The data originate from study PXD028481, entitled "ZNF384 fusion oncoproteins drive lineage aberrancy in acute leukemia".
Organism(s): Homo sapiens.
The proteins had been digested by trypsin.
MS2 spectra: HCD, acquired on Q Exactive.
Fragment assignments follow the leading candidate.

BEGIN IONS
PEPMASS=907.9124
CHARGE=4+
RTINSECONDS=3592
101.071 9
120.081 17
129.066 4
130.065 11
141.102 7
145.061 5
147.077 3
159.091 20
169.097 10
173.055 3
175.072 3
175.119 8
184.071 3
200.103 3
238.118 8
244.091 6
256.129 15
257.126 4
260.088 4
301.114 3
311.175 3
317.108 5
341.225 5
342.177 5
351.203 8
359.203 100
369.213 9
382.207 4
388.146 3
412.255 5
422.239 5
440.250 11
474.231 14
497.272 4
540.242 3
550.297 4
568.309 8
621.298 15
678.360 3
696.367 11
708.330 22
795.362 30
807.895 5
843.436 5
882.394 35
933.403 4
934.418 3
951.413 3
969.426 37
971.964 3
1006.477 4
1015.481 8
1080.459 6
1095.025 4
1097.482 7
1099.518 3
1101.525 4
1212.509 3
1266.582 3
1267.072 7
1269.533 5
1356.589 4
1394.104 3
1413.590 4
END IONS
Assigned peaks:
175.12 → y1
359.20 → y3
474.23 → y4
621.30 → y5
708.33 → y6
795.36 → y7
882.39 → y8
969.43 → y9
1097.48 → y10
1212.51 → y11
1269.53 → y12
1413.59 → y14
169.10 → b2
256.13 → b3
369.21 → b4
440.25 → b5
497.27 → b6
568.31 → b7
696.37 → b8
843.44 → b9
1101.53 → b13
807.90 → b17(2+)
971.96 → b21(2+)
1015.48 → b22(2+)
1266.58 → b27(2+)
342.18 → y3-NH3
951.41 → y9-H2O
1080.46 → y10-NH3
540.24 → y10-H2O(2+)
238.12 → b3-H2O
351.20 → b4-H2O
422.24 → b5-H2O
550.30 → b7-H2O
678.36 → b8-H2O
1006.48 → b22-H2O(2+)
1099.52 → b23-H2O(2+)
141.10 → a2
412.26 → a5
129.07 → internal-AG
145.06 → internal-GS
147.08 → internal-SS-CO
173.06 → internal-GD
175.07 → internal-SS
200.10 → internal-AQ
244.09 → internal-DQ
257.13 → internal-GAQ
260.09 → internal-SGD
301.11 → internal-GDQ
317.11 → internal-GSGD
388.15 → internal-SGDQ
101.07 → Imm-Q
120.08 → Imm-F
159.09 → Imm-W
Top hit: PASLAGAQFGGSGLEDRPSSGSWGSGDQSSSSFDPSR
Confidence: 99%
Close rivals: nothing close
Error: +2.9 ppm
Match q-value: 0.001
Source protein: Transcription factor E2-alpha (TCF3, P15923)
Location: 37-73
Protein's organism: Homo sapiens